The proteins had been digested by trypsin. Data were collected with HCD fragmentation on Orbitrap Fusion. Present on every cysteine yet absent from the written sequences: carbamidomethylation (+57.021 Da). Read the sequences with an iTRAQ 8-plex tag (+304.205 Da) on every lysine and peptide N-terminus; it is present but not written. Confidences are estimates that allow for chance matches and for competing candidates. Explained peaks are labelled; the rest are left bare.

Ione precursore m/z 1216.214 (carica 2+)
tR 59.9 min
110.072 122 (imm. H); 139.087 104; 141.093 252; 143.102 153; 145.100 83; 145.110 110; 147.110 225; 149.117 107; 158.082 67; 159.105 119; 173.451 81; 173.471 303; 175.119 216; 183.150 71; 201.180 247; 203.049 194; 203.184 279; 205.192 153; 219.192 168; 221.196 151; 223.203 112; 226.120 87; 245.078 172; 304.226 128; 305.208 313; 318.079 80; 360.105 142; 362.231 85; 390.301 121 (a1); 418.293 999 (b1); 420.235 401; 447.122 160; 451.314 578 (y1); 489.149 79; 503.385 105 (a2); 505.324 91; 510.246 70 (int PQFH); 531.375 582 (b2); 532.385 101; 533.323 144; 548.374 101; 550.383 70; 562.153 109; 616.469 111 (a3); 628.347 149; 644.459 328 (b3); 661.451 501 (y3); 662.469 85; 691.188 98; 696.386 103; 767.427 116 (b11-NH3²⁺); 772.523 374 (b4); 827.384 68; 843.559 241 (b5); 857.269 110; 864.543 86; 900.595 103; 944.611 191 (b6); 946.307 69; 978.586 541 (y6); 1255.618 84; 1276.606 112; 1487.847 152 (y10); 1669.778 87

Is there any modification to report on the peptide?
No modification to report.

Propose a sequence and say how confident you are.
LLLQATPQFHPGYPLK (firm)

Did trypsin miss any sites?
There are none.

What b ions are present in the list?
b1, b2, b3, b4, b5 and b6.

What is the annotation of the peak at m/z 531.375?
The peak at m/z 531.375 is the ion b2, which here means the first 2 residues (LL), charge 1+.